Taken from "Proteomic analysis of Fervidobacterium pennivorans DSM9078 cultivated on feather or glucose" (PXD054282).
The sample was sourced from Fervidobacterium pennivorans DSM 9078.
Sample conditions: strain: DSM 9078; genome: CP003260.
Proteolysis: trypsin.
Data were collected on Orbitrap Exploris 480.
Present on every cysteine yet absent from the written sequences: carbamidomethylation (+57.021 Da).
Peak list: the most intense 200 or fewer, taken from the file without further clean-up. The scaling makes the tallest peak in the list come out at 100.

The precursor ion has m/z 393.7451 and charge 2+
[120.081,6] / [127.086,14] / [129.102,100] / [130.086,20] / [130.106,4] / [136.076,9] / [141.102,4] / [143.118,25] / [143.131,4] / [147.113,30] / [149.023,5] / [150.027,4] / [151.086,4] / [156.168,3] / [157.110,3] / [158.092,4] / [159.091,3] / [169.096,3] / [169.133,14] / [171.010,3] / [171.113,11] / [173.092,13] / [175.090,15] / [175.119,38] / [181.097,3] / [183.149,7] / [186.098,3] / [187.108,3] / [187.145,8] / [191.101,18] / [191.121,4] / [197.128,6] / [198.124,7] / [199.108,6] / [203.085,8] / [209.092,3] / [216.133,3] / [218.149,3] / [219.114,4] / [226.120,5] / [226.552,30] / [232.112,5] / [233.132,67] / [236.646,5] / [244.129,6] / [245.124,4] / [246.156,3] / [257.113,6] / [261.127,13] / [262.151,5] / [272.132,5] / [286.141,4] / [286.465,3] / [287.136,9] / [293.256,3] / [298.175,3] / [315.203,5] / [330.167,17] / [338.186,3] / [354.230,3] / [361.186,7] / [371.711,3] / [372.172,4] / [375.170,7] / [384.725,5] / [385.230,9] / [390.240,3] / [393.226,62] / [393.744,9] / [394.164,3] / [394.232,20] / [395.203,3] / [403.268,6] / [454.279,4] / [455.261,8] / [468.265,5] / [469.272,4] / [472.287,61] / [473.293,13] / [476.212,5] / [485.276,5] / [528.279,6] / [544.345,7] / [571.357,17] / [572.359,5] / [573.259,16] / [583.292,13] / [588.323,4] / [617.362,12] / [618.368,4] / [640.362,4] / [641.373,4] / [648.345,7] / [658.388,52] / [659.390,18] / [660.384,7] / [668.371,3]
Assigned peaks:
y1 +R: 175.12
y2 +S: 262.15
y4 +PL: 472.29
y4^2+: 236.65
y5 +V: 571.36
y6 +S: 658.39
b2 +KS: 216.13
b3 +V: 315.20
y1-18: 157.11
y1-17: 158.09
y2-17: 245.12
y4-18: 454.28
y4-17: 455.26
b2-18: 198.12
b2-17: 199.11
b3-17: 298.18
parent-17^2+: 385.23
parent^2+: 393.74
y4 13C: 473.29
y5 13C: 572.36
y6 13C: 659.39
Candidate peptides:
  KSVPLSR (secure, 98%)
Modified residues: none; Elemental formula: C34H63N11O10; Error: -0.4 ppm; Bond coverage: 5 of 6; From protein: Glycosyl hydrolase-like 10 domain-containing protein (Ferpe_1019, H9UC85); Location: 159-165; Taxon: Fervidobacterium pennivorans; Neutral mass: 785.476 Da; Peptide ends: one end was not made by the enzyme